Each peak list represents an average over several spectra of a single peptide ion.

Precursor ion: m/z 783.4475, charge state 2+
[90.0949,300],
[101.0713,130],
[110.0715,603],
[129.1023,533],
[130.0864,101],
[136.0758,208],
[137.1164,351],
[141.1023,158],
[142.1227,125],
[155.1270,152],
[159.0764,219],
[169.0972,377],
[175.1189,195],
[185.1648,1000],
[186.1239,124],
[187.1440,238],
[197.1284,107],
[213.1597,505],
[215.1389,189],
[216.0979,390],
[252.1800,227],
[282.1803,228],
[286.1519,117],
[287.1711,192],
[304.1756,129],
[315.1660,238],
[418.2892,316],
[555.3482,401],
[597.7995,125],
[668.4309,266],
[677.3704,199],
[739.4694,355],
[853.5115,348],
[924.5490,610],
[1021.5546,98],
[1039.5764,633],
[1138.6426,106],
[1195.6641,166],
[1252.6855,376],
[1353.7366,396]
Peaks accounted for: y1 = 155.13, y2 = 252.18, y3 = 418.29, y4 = 555.35, y5 = 668.43, y6 = 739.47, y7 = 853.51, y8 = 924.55, y9 = 1039.58, y10 = 1138.64, y11 = 1195.66, y12 = 1252.69, y13 = 1353.74, y13++ = 677.37, b2 = 213.16, y1-H2O = 137.12, a2 = 185.16, internal-TG = 159.08, internal-LT-CO = 187.14, internal-LT-H2O = 197.13, internal-LT = 215.14, internal-TGG = 216.10, internal-HR[+10.0083] = 304.18, internal-TGGV = 315.17, imm H = 110.07
Putative peptide: VLTGGVDANALHR[+10.0083]PK[+8.0142], 99%
Mods: a heavy SILAC label on R13 and a heavy SILAC label on K15
Calculated monoisotopic mass: 1564.8804 Da
Backbone bonds with an ion: 13 of 14
From protein: Transcription termination factor Rho (rho, P0AG30)
Protein positions: 284-298
Species: Escherichia coli

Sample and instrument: The material is from Escherichia coli. Fragmentation method: HCD.